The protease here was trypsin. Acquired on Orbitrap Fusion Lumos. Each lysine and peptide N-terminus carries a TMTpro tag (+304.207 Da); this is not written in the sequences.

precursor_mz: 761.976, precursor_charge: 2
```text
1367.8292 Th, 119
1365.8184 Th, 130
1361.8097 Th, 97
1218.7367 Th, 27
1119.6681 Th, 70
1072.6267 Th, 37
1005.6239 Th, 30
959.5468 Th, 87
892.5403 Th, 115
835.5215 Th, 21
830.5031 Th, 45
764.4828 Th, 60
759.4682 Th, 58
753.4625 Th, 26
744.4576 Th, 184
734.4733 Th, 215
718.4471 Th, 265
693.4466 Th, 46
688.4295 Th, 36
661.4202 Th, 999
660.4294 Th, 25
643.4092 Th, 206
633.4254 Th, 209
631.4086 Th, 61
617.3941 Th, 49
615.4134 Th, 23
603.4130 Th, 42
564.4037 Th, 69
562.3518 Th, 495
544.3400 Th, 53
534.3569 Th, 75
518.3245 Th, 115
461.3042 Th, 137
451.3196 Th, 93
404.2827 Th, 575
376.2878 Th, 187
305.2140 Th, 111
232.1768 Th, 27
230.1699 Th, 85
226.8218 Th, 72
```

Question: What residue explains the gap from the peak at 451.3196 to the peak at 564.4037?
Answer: Gap 113.0841: leucine or isoleucine (L/I), residue mass 113.0841.

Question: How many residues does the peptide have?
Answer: 9 residues long.

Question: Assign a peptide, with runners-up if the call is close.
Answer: VNIGAAELK 99%

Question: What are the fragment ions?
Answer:
  305.2140 whole tag
  376.2878 a1
  404.2827 b1
  451.3196 y1
  518.3245 b2
  564.4037 y2
  603.4130 a3
  631.4086 b3
  688.4295 b4
  693.4466 y3
  753.4625 prec-NH3^2
  759.4682 b5
  764.4828 y4
  830.5031 b6
  835.5215 y5
  892.5403 y6
  959.5468 b7
  1005.6239 y7
  1072.6267 b8
  1119.6681 y8

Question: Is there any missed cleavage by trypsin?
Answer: Zero.

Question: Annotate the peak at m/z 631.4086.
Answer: Peak m/z 631.4086 -> b3: the first 3 residues (VNI), charge 1+.

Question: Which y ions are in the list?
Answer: y1, y2, y3, y4, y5, y6, y7 and y8.

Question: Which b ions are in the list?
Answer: b1, b2, b3, b4, b5, b6, b7 and b8.